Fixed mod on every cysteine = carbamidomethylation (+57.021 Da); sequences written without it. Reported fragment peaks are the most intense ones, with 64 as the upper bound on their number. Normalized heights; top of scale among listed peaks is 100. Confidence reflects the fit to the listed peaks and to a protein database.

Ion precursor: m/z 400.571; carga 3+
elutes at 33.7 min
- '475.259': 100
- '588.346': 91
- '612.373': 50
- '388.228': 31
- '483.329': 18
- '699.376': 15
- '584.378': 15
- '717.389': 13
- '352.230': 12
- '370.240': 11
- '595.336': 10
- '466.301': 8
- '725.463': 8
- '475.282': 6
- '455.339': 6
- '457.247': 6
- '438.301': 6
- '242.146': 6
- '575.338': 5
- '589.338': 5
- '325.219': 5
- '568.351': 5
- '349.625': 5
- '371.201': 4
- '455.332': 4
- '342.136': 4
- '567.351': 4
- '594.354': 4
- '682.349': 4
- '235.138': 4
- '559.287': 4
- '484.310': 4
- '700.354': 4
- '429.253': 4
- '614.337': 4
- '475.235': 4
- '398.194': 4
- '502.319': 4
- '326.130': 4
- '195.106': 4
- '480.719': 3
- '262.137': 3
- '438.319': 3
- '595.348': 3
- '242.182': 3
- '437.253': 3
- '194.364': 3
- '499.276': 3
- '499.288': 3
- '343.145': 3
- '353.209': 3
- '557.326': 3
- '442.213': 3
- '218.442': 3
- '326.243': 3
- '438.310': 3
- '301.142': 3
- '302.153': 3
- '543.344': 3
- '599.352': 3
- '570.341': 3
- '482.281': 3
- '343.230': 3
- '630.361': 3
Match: KIQIEISNVR
Confidence: very strong, 99%
Not ruled out: none found
Modified residues: none | Elemental formula: C52H94N16O16 | Matched intensity: 70% | Cleavages seen: 6 of 9 | Source protein: Phosphoserine phosphatase (NEF87_004048, A0ABY6HWM6) | Position in protein: 146-155 | Taxon: Candidatus Lokiarchaeum | Precursor neutral mass: 1198.691 Da | Residues the ladder does not order: K1-I2, N8-R10
Explained peaks: y3 at 388.23; y4 at 475.26; y5 at 588.35; y6 at 717.39; b2 at 242.18; b3 at 370.24; b4 at 483.33; b5 at 612.37; b6 at 725.46; y3-NH3 at 371.20; y4-H2O at 457.25; y5-H2O at 570.34; y6-H2O at 699.38; y6-NH3 at 700.35; b3-H2O at 352.23; b4-NH3 at 466.30; b5-H2O at 594.35; b5-NH3 at 595.35; a4 at 455.33; a5 at 584.38

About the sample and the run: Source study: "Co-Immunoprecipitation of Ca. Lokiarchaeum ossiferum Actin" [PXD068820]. Organism of origin: Candidatus Lokiarchaeum ossiferum. Enzymatic digestion was performed using trypsin. Source instrument: timsTOF HT.